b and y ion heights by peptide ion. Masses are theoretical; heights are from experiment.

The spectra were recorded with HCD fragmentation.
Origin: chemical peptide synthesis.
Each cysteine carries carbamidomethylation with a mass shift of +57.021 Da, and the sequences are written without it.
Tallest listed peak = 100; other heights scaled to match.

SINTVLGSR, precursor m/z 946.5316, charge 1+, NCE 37
pico 175.119 intens. 96 y1
pico 201.123 intens. 71 b2
pico 315.166 intens. 94 b3
pico 319.172 intens. 24 y3
pico 416.214 intens. 100 b4
pico 432.257 intens. 30 y4
pico 515.282 intens. 22 b5
pico 531.325 intens. 24 y5
pico 632.373 intens. 15 y6

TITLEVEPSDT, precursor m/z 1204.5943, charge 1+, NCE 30
pico 215.139 intens. 11 b2
pico 316.187 intens. 12 b3
pico 322.124 intens. 3 y3
pico 419.177 intens. 100 y4
pico 429.271 intens. 9 b4
pico 548.220 intens. 33 y5
pico 558.313 intens. 33 b5
pico 786.424 intens. 22 b7

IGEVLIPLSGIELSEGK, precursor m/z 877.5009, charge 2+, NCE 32
pico 147.113 intens. 3 y1
pico 171.113 intens. 11 b2
pico 204.134 intens. 4 y2
pico 300.155 intens. 32 b3
pico 333.177 intens. 2 y3
pico 399.224 intens. 49 b4
pico 420.209 intens. 7 y4
pico 512.308 intens. 37 b5
pico 533.293 intens. 8 y5
pico 625.392 intens. 5 b6
pico 662.336 intens. 11 y6
pico 832.441 intens. 7 y8
pico 919.473 intens. 11 y9
pico 1032.557 intens. 3 y10
pico 1129.610 intens. 100 y11
pico 1242.694 intens. 11 y12
pico 1355.778 intens. 8 y13

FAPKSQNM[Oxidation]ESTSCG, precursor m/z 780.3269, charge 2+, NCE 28
pico 219.113 intens. 33 b2
pico 236.070 intens. 100 y2
pico 316.166 intens. 2 b3
pico 323.102 intens. 44 y3
pico 424.150 intens. 11 y4
pico 444.261 intens. 2 b4
pico 460.718 intens. 4 b8 2+
pico 511.182 intens. 8 y5
pico 525.240 intens. 7 b9 2+
pico 531.293 intens. 2 b5
pico 568.756 intens. 4 b10 2+
pico 619.280 intens. 2 b11 2+
pico 640.224 intens. 4 y6
pico 659.351 intens. 7 b6
pico 671.274 intens. 69 y12 2+
pico 706.793 intens. 4 y13 2+
pico 773.394 intens. 6 b7
pico 787.260 intens. 3 y7
pico 901.303 intens. 4 y8
pico 920.429 intens. 5 b8
pico 1049.472 intens. 12 b9
pico 1116.393 intens. 3 y10
pico 1136.504 intens. 8 b10
pico 1237.552 intens. 7 b11
pico 1244.488 intens. 3 y11
pico 1324.584 intens. 10 b12
pico 1341.541 intens. 22 y12

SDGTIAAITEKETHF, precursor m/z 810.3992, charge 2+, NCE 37
pico 166.086 intens. 3 y1
pico 203.066 intens. 76 b2
pico 260.088 intens. 54 b3
pico 303.145 intens. 89 y2
pico 361.135 intens. 100 b4
pico 404.193 intens. 51 y3
pico 446.214 intens. 26 y7 2+
pico 474.219 intens. 11 b5
pico 502.756 intens. 3 y8 2+
pico 533.235 intens. 32 y4
pico 538.275 intens. 7 y9 2+
pico 545.257 intens. 13 b6
pico 573.793 intens. 5 y10 2+
pico 616.294 intens. 10 b7
pico 630.335 intens. 3 y11 2+
pico 661.330 intens. 48 y5
pico 729.378 intens. 2 b8
pico 790.373 intens. 20 y6
pico 891.421 intens. 70 y7
pico 1004.505 intens. 43 y8
pico 1075.542 intens. 50 y9
pico 1146.579 intens. 67 y10
pico 1259.663 intens. 10 y11

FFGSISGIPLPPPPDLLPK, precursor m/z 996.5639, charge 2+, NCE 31
pico 147.113 intens. 1 y1
pico 244.166 intens. 9 y2
pico 295.144 intens. 6 b2
pico 352.166 intens. 4 b3
pico 357.250 intens. 2 y3
pico 439.198 intens. 7 b4
pico 470.334 intens. 3 y4
pico 487.289 intens. 9 y9 2+
pico 552.282 intens. 7 b5
pico 639.314 intens. 2 b6
pico 682.413 intens. 1 y6
pico 696.335 intens. 9 b7
pico 779.466 intens. 12 y7
pico 809.419 intens. 7 b8
pico 876.519 intens. 18 y8
pico 906.472 intens. 2 b9
pico 973.572 intens. 100 y9
pico 1019.556 intens. 2 b10
pico 1086.656 intens. 2 y10
pico 1183.708 intens. 79 y11
pico 1296.793 intens. 2 y12
pico 1353.814 intens. 5 y13
pico 1440.846 intens. 7 y14

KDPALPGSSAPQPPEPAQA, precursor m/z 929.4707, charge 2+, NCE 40
pico 218.114 intens. 34 y2
pico 244.129 intens. 59 b2
pico 289.151 intens. 15 y3
pico 341.182 intens. 15 b3
pico 386.203 intens. 74 y4
pico 412.219 intens. 13 b4
pico 515.246 intens. 3 y5
pico 525.303 intens. 39 b5
pico 612.299 intens. 13 y6
pico 622.356 intens. 3 b6
pico 709.352 intens. 100 y7
pico 766.409 intens. 2 b8
pico 853.441 intens. 2 b9
pico 924.479 intens. 11 b10
pico 1149.590 intens. 4 b12

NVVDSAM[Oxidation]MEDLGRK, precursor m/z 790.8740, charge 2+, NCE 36
pico 147.113 intens. 31 y1
pico 214.119 intens. 100 b2
pico 313.187 intens. 13 b3
pico 473.319 intens. 51 y4
pico 588.346 intens. 12 y5
pico 717.389 intens. 10 y6
pico 848.429 intens. 28 y7
pico 1066.502 intens. 13 y9
pico 1268.561 intens. 16 y11
pico 1367.629 intens. 10 y12

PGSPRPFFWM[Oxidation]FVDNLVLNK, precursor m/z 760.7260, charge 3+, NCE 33
pico 147.113 intens. 26 y1
pico 155.081 intens. 32 b2
pico 242.114 intens. 28 b3
pico 261.156 intens. 75 y2
pico 370.198 intens. 9 b7 2+
pico 374.240 intens. 72 y3
pico 443.732 intens. 18 b8 2+
pico 473.308 intens. 41 y4
pico 495.267 intens. 17 b5
pico 536.772 intens. 42 b9 2+
pico 586.392 intens. 15 y5
pico 610.289 intens. 100 b10 2+
pico 683.824 intens. 29 b11 2+
pico 700.435 intens. 26 y6
pico 733.358 intens. 14 b12 2+
pico 739.389 intens. 51 b7
pico 790.871 intens. 20 b13 2+
pico 815.462 intens. 82 y7
pico 847.893 intens. 26 b14 2+
pico 886.457 intens. 97 b8
pico 904.435 intens. 19 b15 2+
pico 914.531 intens. 50 y8
pico 1020.032 intens. 10 y16 2+
pico 1061.599 intens. 61 y9
pico 1072.536 intens. 48 b9
pico 1092.059 intens. 17 y18 2+
pico 1208.634 intens. 16 y10
pico 1219.572 intens. 18 b10

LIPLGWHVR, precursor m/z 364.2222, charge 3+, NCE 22
pico 175.119 intens. 3 y1
pico 206.127 intens. 1 y3 2+
pico 227.175 intens. 13 b2
pico 274.187 intens. 2 y2
pico 299.166 intens. 1 y4 2+
pico 327.677 intens. 6 y5 2+
pico 384.219 intens. 12 y6 2+
pico 409.240 intens. 1 b7 2+
pico 411.246 intens. 6 y3
pico 432.746 intens. 100 y7 2+
pico 489.288 intens. 1 y8 2+
pico 597.326 intens. 3 y4
pico 654.347 intens. 39 y5
pico 767.431 intens. 12 y6

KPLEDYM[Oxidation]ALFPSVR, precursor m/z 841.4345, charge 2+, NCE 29
pico 175.119 intens. 40 y1
pico 226.155 intens. 33 b2
pico 274.187 intens. 5 y2
pico 339.239 intens. 29 b3
pico 458.272 intens. 100 y4
pico 468.282 intens. 19 b4
pico 583.309 intens. 36 b5
pico 605.341 intens. 58 y5
pico 718.425 intens. 31 y6
pico 728.861 intens. 4 y12 2+
pico 746.372 intens. 18 b6
pico 777.387 intens. 48 y13 2+
pico 789.462 intens. 42 y7
pico 893.407 intens. 5 b7
pico 936.497 intens. 20 y8
pico 964.444 intens. 4 b8
pico 1077.529 intens. 10 b9
pico 1099.560 intens. 32 y9
pico 1214.587 intens. 30 y10
pico 1224.597 intens. 21 b10
pico 1343.630 intens. 28 y11
pico 1456.714 intens. 18 y12
pico 1553.767 intens. 24 y13

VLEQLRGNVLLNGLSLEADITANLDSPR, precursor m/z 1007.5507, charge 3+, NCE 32
pico 175.119 intens. 36 y1
pico 213.160 intens. 21 b2
pico 272.172 intens. 42 y2
pico 359.204 intens. 90 y3
pico 455.759 intens. 10 b8 2+
pico 470.261 intens. 8 b4
pico 474.231 intens. 21 y4
pico 505.293 intens. 26 b9 2+
pico 561.835 intens. 14 b10 2+
pico 587.315 intens. 17 y5
pico 618.377 intens. 13 b11 2+
pico 675.399 intens. 18 b12 2+
pico 701.358 intens. 36 y6
pico 703.909 intens. 81 b13 2+
pico 739.446 intens. 10 b6
pico 772.395 intens. 49 y7
pico 873.442 intens. 100 y8
pico 910.510 intens. 31 b8
pico 986.527 intens. 39 y9
pico 1009.579 intens. 53 b9
pico 1101.553 intens. 52 y10
pico 1122.663 intens. 56 b10
pico 1172.591 intens. 70 y11
pico 1235.747 intens. 45 b11
pico 1301.633 intens. 46 y12
pico 1349.790 intens. 16 b12
pico 1414.717 intens. 21 y13
pico 1501.749 intens. 37 y14
pico 1519.896 intens. 18 b14

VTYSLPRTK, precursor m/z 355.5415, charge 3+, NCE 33
pico 124.584 intens. 1 y2 2+
pico 147.113 intens. 11 y1
pico 201.123 intens. 7 b2
pico 248.160 intens. 3 y2
pico 251.161 intens. 4 y4 2+
pico 307.703 intens. 2 y5 2+
pico 404.262 intens. 3 y3
pico 432.751 intens. 1 y7 2+
pico 501.314 intens. 78 y4
pico 614.398 intens. 21 y5
pico 701.430 intens. 100 y6
pico 864.494 intens. 6 y7